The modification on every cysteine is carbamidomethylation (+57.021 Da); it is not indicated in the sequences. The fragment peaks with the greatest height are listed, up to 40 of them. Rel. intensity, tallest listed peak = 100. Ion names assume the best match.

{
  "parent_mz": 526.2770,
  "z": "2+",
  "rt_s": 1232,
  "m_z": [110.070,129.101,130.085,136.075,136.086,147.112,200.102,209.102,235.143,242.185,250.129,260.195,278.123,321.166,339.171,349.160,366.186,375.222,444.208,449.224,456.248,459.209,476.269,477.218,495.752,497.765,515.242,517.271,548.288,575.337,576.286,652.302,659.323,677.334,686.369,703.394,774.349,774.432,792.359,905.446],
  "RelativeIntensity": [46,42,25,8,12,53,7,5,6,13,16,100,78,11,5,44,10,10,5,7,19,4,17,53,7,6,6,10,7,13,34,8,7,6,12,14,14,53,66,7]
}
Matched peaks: 147.112: y1+ +K, 260.195: y2+ +L, 375.222: y3+ +D, 476.269: y4+ +T, 575.337: y5+ +V, 703.394: y6+ +Q, 774.432: y7+ +A, 456.248: y8++ +H, 278.123: b3+ +[Delta:H(2)C(2)]-GGH, 349.160: b4+ +A, 477.218: b5+ +Q, 576.286: b6+ +V, 677.334: b7+ +T, 339.171: b7++, 792.359: b8+ +D, 905.446: b9+ +L, 129.101: y1-H2O+, 130.085: y1-NH3+, 242.185: y2-H2O+, 686.369: y6-NH3+, 459.209: b5-H2O+, 659.323: b7-H2O+, 774.349: b8-H2O+, 250.129: a3+, 321.166: a4+, 449.224: a5+, 548.288: a6+, 517.271: prec-H2O++, 200.102: AQ internal, 209.102: HA internal, 444.208: QVTD internal, 110.070: imm H
Best hit: [Delta:H(2)C(2)]-GGHAQVTDLK
Estimated probability: 85%
Close rivals: none of these, 15%
Mods: an acetaldehyde adduct on the N-terminus
Error: -6.0 ppm
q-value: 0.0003
Source protein: Ferritin (Fjoh_0866, A5FLM1)
Organism: Flavobacterium johnsoniae
Precursor neutral mass: 1050.539 Da

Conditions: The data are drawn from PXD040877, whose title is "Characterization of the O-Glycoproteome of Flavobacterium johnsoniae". Source species: Flavobacterium johnsoniae UW101. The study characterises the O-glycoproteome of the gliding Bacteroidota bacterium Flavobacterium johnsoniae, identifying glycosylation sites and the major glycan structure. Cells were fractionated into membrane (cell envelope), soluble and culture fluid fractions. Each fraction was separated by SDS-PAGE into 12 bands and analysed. Cleavage enzyme: trypsin. Data were collected on Orbitrap Fusion Lumos.